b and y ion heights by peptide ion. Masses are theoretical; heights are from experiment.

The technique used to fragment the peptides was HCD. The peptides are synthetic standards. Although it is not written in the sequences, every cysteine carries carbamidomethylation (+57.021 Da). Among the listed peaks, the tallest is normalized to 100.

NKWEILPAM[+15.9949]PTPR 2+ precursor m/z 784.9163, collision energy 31
175.119;33.8 y1
243.145;76.5 b2
272.172;19.1 y2
429.224;100.0 b3
470.272;25.0 y4
558.267;41.2 b4
617.308;8.8 y5
671.351;45.6 b5
688.345;13.2 y6
727.895;11.8 y12(2+)
784.435;41.2 b6
898.482;89.7 y8
1011.566;66.2 y9
1140.608;72.1 y10
1326.688;80.9 y11

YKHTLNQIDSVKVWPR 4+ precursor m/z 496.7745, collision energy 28
175.119;2.5 y1
272.172;20.0 y2
279.163;7.5 y4(2+)
292.166;5.0 b2
322.182;12.5 b5(2+)
343.211;15.0 y5(2+)
367.213;2.5 y9(3+)
379.203;10.0 b6(2+)
429.224;5.0 b3
436.261;27.5 y7(2+)
443.233;17.5 b7(2+)
447.914;2.5 y11(3+)
458.251;40.0 y3
493.775;100.0 y8(2+)
499.775;10.0 b8(2+)
509.616;7.5 b13(3+)
530.272;7.5 b4
550.317;57.5 y9(2+)
557.319;42.5 y4
564.978;15.0 y14(3+)
600.804;12.5 b10(2+)
607.676;10.0 y15(3+)
614.346;20.0 y10(2+)
643.356;7.5 b5
650.338;7.5 b11(2+)
671.367;32.5 y11(2+)
685.414;12.5 y5
714.386;2.5 b12(2+)
885.458;5.0 b7
986.542;2.5 y8

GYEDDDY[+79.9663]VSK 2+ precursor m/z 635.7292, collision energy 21
147.113;7.0 y1
221.092;78.0 b2
234.145;19.0 y2
333.213;9.0 y3
350.135;26.0 b3
403.652;1.0 y6(2+)
465.162;11.0 b4
525.687;65.0 y8(2+)
576.243;9.0 y4
580.189;7.0 b5
607.218;19.0 y9(2+)
691.270;14.0 y5
695.216;2.0 b6
806.297;30.0 y6
921.324;100.0 y7
938.245;4.0 b7
1037.314;9.0 b8
1050.366;83.0 y8
1124.346;4.0 b9

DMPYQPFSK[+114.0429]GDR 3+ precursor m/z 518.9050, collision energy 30
175.119;7.0 y1
247.075;12.0 b2
295.156;4.0 y4(2+)
338.672;4.0 y5(2+)
347.167;15.0 y3
412.206;3.0 y6(2+)
460.733;20.0 y7(2+)
524.762;3.0 y8(2+)
589.305;7.0 y4
606.294;2.0 y9(2+)
654.820;43.0 y10(2+)
676.337;19.0 y5
720.340;2.0 y11(2+)
823.406;6.0 y6
920.458;100.0 y7
1048.517;15.0 y8
1211.580;5.0 y9

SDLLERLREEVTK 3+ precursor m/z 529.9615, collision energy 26
147.113;52.9 y1
203.066;13.2 b2
248.160;17.0 y2
316.150;7.6 b3
347.229;7.6 y3
429.234;1.9 b4
437.753;1.9 y7(2+)
492.285;3.8 b8(2+)
515.804;22.6 y8(2+)
556.807;3.8 b9(2+)
580.325;1.9 y9(2+)
621.328;28.3 b10(2+)
636.867;7.6 y10(2+)
670.862;35.9 b11(2+)
693.409;11.3 y11(2+)
721.386;100.0 b12(2+)
750.923;3.8 y12(2+)

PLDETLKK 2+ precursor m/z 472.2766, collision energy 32
147.113;54.0 y1
211.144;29.0 b2
275.208;37.0 y2
326.171;26.0 b3
388.292;9.0 y3
423.750;5.0 y7(2+)
455.214;16.0 b4
489.340;12.0 y4
556.261;13.0 b5
618.382;18.0 y5
669.345;6.0 b6
733.409;100.0 y6
797.440;6.0 b7
846.493;75.0 y7

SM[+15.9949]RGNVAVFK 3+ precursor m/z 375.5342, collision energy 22
147.113;20.0 y1
196.092;3.0 b3(2+)
197.128;4.0 y3(2+)
224.602;2.0 b4(2+)
232.647;7.0 y4(2+)
235.075;2.0 b2
281.624;20.0 b5(2+)
282.181;6.0 y5(2+)
294.181;44.0 y2
331.158;23.0 b6(2+)
366.677;11.0 b7(2+)
391.176;2.0 b3
393.250;66.0 y3
416.211;2.0 b8(2+)
445.764;21.0 y8(2+)
448.197;4.0 b4
464.287;100.0 y4
519.282;19.0 y9(2+)
562.240;39.0 b5
563.355;12.0 y5
661.309;14.0 b6
677.398;2.0 y6
732.346;6.0 b7
831.414;3.0 b8

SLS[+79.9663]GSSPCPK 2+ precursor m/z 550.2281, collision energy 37
147.113;20.0 y1
201.123;9.0 b2
244.166;86.0 y2
368.122;3.0 b3
404.196;14.0 y3
501.249;100.0 y4
588.281;36.0 y5
675.313;24.0 y6
732.334;39.0 y7

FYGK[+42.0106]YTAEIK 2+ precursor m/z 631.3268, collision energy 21
147.113;12.0 y1
260.197;14.0 y2
311.139;30.0 b2
368.160;5.0 b3
389.239;5.0 y3
460.277;5.0 y4
476.261;11.0 y8(2+)
538.266;18.0 b4
557.793;24.0 y9(2+)
561.324;13.0 y5
701.329;6.0 b5
724.388;35.0 y6
802.377;1.0 b6
873.414;1.0 b7
894.493;7.0 y7
951.515;100.0 y8
1002.457;9.0 b8
1114.578;9.0 y9
1115.541;11.0 b9

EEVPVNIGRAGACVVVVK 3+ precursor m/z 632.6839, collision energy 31
147.113;10.0 y1
246.181;15.0 y2
259.092;50.0 b2
345.250;7.0 y3
358.161;4.0 b3
444.318;2.0 y4
558.321;11.0 y11(2+)
614.863;7.0 y12(2+)
671.885;42.0 y13(2+)
721.419;17.0 y14(2+)
769.945;100.0 y15(2+)
819.480;12.0 y16(2+)

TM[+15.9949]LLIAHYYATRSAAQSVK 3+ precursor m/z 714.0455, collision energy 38
147.113;37.0 y1
246.181;9.0 y2
249.090;100.0 b2
333.213;14.0 y3
362.174;65.0 b3
461.272;2.0 y4
475.258;11.0 b4
532.309;3.0 y5
591.317;4.0 y11(2+)
672.849;11.0 y12(2+)
690.378;3.0 y7
741.378;29.0 y13(2+)
776.897;38.0 y14(2+)
833.439;25.0 y15(2+)
889.981;13.0 y16(2+)
946.523;9.0 y17(2+)
947.527;15.0 y9
1018.564;15.0 y10
1181.627;32.0 y11
1344.691;34.0 y12
1481.750;4.0 y13
1537.783;3.0 b13
1552.787;3.0 y14

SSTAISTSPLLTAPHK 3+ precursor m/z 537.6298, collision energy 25
147.113;7.0 y1
175.071;20.0 b2
276.119;11.0 b3
277.158;3.0 y5(2+)
284.172;2.0 y2
333.700;3.0 y6(2+)
347.156;25.0 b4
381.224;18.0 y3
438.769;44.0 y8(2+)
452.262;13.0 y4
460.240;10.0 b5
482.285;24.0 y9(2+)
532.809;22.0 y10(2+)
553.309;37.0 y5
576.325;100.0 y11(2+)
632.867;82.0 y12(2+)
666.393;21.0 y6
668.385;42.0 y13(2+)
718.909;22.0 y14(2+)
779.477;7.0 y7
876.530;42.0 y8
945.489;1.0 b10
963.562;12.0 y9
1064.610;7.0 y10
1151.642;12.0 y11

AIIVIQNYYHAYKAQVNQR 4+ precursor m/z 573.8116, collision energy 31
175.119;6.0 y1
185.128;74.0 b2
298.213;34.0 b3
303.178;1.0 y2
397.281;9.0 b4
405.551;1.0 y10(3+)
417.220;12.0 y3
422.243;9.0 y7(2+)
503.775;4.0 y8(2+)
514.260;2.0 y12(3+)
516.289;14.0 y4
539.294;10.0 y9(2+)
552.274;7.0 y13(3+)
594.961;15.0 y14(3+)
607.823;30.0 y10(2+)
608.330;26.0 b10(2+)
632.655;45.0 y15(3+)
644.347;17.0 y5
665.678;15.0 y16(3+)
689.355;28.0 y11(2+)
703.373;4.0 y17(3+)
715.385;38.0 y6
770.886;25.0 y12(2+)
827.908;100.0 y13(2+)
843.480;18.0 y7
891.937;77.0 y14(2+)
948.479;71.0 y15(2+)
998.013;10.0 y16(2+)
1006.543;20.0 y8
1077.580;22.0 y9
1078.593;11.0 b9
1214.639;7.0 y10
1215.652;6.0 b10
1377.702;2.0 y11

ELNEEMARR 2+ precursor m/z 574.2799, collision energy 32
175.119;97.0 y1
243.134;22.0 b2
267.152;15.0 y4(2+)
331.674;42.0 y5(2+)
357.177;8.0 b3
396.195;7.0 y6(2+)
453.217;45.0 y7(2+)
509.759;100.0 y8(2+)
533.298;20.0 y4
662.340;15.0 y5
791.383;11.0 y6
905.426;47.0 y7
973.441;35.0 b8